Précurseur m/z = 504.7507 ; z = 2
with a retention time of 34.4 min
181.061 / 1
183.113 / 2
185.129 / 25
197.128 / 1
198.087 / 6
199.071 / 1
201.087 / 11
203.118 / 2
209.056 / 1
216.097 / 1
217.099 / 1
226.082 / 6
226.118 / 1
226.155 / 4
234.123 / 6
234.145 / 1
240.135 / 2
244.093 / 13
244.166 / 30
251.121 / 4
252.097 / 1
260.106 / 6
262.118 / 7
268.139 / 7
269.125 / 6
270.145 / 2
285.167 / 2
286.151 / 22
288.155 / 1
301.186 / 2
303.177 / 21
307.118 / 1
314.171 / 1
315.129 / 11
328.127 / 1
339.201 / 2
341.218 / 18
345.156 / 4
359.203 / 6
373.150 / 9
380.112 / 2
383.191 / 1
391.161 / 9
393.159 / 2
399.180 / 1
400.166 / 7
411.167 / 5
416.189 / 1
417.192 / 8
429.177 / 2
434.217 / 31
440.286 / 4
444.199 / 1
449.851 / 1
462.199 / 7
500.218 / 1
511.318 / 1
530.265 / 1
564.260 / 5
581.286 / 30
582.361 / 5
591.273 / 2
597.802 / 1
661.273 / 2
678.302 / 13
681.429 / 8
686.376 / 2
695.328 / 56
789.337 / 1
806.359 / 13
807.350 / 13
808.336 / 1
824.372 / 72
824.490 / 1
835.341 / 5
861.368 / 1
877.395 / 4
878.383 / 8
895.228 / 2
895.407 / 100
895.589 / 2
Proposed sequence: IAENFMQR
Confidence in the match: high, 99%
Modified residues: none | Elemental formula: C43H69N13O13S | Explained intensity: 75% | Bond coverage: 6 of 7 | Protein match: Adenylate kinase (LMXM_21_1250, E9AVA9)
Explained peaks: 895.407 y7, 824.372 y6, 695.328 y5, 434.217 y3, 581.286 y4, 185.129 b2, 286.151 y2-NH3, 303.177 y2, 678.302 y5-NH3, 806.359 y6-H2O, 807.350 y6-NH3, 244.093 int EN, 315.129 int AEN, 201.087 int AE, 391.161 int ENF, 373.150 int ENF-H2O, 417.192 y3-NH3, 878.383 y7-NH3, 462.199 int AENF, 262.118 int NF, 260.106 int MQ, 234.123 int NF-CO, 226.082 int EN-H2O, 564.260 y4-NH3, 877.395 y7-H2O, 393.159 int NFM, 285.167 y2-H2O, 314.171 b3, 216.097 int EN-CO

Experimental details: Material from Leishmania mexicana MHOM/GT/2001/U1103 was analysed. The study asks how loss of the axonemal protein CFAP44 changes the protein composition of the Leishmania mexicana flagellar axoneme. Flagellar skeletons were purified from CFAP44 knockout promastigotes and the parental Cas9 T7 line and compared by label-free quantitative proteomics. Sample conditions: strain: MHOM/GT/2001/U1103 Cas9 T7; material: flagellar skeletons (axonemes) of promastigotes; genotype: parental (Cas9 T7); extract: detergent- and salt-insoluble flagellar skeleton fraction. The protease here was trypsin. Instrument: Q Exactive (fragmentation by HCD).